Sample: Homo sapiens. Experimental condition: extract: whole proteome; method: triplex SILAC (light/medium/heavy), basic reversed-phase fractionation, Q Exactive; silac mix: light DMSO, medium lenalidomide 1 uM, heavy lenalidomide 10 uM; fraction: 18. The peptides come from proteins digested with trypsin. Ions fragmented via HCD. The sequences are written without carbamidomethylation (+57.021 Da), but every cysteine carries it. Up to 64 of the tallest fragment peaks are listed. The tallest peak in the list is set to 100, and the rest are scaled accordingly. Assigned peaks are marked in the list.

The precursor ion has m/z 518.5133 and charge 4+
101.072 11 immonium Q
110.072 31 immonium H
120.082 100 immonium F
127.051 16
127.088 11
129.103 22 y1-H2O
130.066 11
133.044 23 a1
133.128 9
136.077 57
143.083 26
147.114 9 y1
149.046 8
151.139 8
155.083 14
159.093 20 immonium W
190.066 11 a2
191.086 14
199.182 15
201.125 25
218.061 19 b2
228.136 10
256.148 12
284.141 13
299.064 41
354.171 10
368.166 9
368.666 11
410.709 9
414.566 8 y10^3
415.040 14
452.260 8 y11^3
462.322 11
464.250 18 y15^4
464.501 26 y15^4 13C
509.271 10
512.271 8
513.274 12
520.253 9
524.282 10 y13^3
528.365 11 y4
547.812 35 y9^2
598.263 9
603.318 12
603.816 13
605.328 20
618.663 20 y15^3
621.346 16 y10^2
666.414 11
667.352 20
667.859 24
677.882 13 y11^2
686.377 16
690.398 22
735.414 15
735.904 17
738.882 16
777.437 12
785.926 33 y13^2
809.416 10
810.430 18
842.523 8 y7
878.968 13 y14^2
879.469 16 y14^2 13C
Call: CGPWTDLFHDQSVKRPK, high, 99%
Elemental formula: C92H139N27O26S | Matched intensity: 44% | Backbone bonds with an ion: 9 of 16 | Species: Homo sapiens | Neutral mass: 2070.024 Da